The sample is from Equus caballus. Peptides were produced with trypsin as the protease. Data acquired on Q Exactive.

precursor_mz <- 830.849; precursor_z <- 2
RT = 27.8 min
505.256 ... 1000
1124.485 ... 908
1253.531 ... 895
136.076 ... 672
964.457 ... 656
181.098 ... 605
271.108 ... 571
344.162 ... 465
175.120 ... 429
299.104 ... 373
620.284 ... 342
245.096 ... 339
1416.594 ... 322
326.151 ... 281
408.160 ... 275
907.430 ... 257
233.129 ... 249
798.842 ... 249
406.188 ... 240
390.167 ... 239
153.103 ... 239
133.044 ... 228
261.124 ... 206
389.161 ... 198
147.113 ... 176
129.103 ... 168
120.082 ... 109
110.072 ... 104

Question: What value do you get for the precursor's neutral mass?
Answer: 1659.683 Da; that is (m/z − 1.00728) times 2.

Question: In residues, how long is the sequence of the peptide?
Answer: It has 14 residues.

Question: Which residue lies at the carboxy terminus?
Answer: Arginine, written R.

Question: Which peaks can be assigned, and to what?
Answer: y1 +R at 175.120, y3 +C(cam)A at 406.188, y4 +V at 505.256, y5 +D at 620.284, y8 +SSL at 907.430, y9 +G at 964.457, y10 +C(cam) at 1124.485, y11 +E at 1253.531, y12 +Y at 1416.594, b2 +M(ox)P at 245.096, b3 +Y at 408.160, y3-NH3 at 389.161, b2-CH4SO at 181.098, b3-CH4SO at 344.162, precursor-CH4SO++ at 798.842, internal PY-CO at 233.129, internal PY at 261.124, internal PYE at 390.167, Imm-C(cam) at 133.044, Imm-Y at 136.076

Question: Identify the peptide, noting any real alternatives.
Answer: M(ox)PYEC(cam)GSSLDVC(cam)AR, 99%

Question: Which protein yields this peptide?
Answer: Complement component C7 (C7, A0A9L0TLN0), residues 930 to 943.

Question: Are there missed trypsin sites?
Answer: No missed cleavages.

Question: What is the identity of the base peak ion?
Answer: Assignment for m/z 505.256: y4, i.e. the last 4 residues (VCAR), charge 1+.